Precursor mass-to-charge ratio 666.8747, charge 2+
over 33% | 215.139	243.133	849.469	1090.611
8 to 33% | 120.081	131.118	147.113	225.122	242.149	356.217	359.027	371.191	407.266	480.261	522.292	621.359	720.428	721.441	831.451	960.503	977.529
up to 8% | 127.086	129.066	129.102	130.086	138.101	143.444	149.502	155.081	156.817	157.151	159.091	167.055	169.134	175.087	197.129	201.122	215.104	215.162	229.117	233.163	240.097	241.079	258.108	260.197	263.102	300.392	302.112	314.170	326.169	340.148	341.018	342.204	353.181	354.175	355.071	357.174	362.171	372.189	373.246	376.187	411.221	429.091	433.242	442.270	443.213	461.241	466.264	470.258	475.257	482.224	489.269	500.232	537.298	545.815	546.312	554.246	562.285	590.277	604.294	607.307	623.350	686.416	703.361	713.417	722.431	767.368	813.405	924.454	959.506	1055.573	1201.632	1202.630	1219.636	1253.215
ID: LELQEVVDFLK
Est. probability: 99%
PTMs: none; Molecular formula: C62H101N13O19; Precursor mass error: +0.9 ppm; Cleavages seen: 9 of 10; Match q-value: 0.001; Neutral mass: 1331.735 Da; Order not fixed by the main ion series: L1-E2
Identified fragments:
y1	147.113
y2	260.197
y3	407.266
y4	522.292
y5	621.359
y6	720.428
y7	849.469
y8	977.529
y8++	489.269
y9	1090.611
y9++	545.815
b2	243.133
b3	356.217
y1-H2O	129.102
y1-NH3	130.086
y7-H2O	831.451
y8-NH3	960.503
y8-H2O++	480.261
y9-NH3++	537.298
y10-NH3	1202.630
b2-H2O	225.122
b4-H2O	466.264
a2	215.139
internal EV-CO	201.122
internal VD	215.104
internal EV	229.117
internal QE-H2O	240.097
internal LQ	242.149
internal QE	258.108
internal DF	263.102
internal VVD	314.170
internal ELQ-H2O	353.181
internal QEV	357.174
internal VDF	362.171
internal ELQ	371.191
internal DFL	376.187
internal EVVD	443.213
internal VVDF	461.241
internal LQEV	470.258
internal VDFL	475.257
internal ELQE	500.232
Imm-F	120.081
y9++ isotope	546.312

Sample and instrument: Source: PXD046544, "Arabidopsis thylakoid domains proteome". The biological source of the sample is Arabidopsis thaliana. Conditions of this sample: strain: Col-0; genotype: wild type; material: thylakoid grana fraction. The digestion used trypsin. Fragmentation was carried out by HCD, with Q Exactive as the instrument.